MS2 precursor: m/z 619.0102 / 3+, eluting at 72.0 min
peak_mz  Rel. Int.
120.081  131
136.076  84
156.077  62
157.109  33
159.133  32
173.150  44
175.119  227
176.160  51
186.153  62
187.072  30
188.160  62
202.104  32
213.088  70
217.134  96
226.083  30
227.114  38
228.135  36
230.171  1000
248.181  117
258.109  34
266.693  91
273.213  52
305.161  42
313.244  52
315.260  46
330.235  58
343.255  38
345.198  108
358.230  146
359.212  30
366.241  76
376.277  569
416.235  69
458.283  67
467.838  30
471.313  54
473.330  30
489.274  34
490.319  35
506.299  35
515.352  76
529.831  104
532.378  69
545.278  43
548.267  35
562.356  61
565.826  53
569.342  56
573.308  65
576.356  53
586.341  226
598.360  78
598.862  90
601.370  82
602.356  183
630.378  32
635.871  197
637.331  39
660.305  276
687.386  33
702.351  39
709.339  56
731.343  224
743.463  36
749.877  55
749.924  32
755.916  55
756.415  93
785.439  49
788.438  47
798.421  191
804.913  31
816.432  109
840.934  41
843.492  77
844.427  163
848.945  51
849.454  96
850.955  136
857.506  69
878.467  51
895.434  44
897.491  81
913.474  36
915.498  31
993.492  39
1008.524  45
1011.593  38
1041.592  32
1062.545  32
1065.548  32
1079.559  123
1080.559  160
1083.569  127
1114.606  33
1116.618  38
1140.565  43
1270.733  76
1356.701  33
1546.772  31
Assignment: [TMT6plex]-DAEDALHNLDRK[TMT6plex]
Match probability: 99%
Formula: C73[13C]8H133N21[15N]2O26 | Monoisotopic mass: 1854.0001 Da | Cleavages seen: 9 of 11 | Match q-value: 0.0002 | Protein match: Serine/arginine-rich splicing factor 10 (Srsf10, Q9R0U0) | Position in protein: 63-74
Peak labels:
* 230.17 = intact tag
* 266.69 = y2++
* 345.20 = b1
* 376.28 = y1
* 416.24 = b2
* 506.30 = y6++
* 515.35 = y2-NH3
* 532.38 = y2
* 545.28 = b3
* 548.27 = b8++
* 598.36 = y8++
* 598.86 = y8++ isotope
* 630.38 = y3-NH3
* 660.31 = b4
* 731.34 = b5
* 743.46 = y4-NH3
* 755.92 = y11++
* 756.42 = y11++ isotope
* 844.43 = b6
* 857.51 = y5-NH3
* 1011.59 = y6
Another precursor seems to contribute: [TMT6plex]-IQESEVFR, 2+, precursor 618.85. Ions: y1 175.12, b2 471.31, y5 637.33, b4 687.39, b5 816.43, b6 915.50

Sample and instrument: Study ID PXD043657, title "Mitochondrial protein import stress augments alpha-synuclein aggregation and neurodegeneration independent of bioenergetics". The sample material stems from Mus musculus. Conditions of this sample: material: spinal cord, Triton X-100 insoluble fraction; extract: 0.5% Triton X-100 insoluble fraction. enzyme=trypsin. These spectra were measured on Orbitrap Fusion Lumos.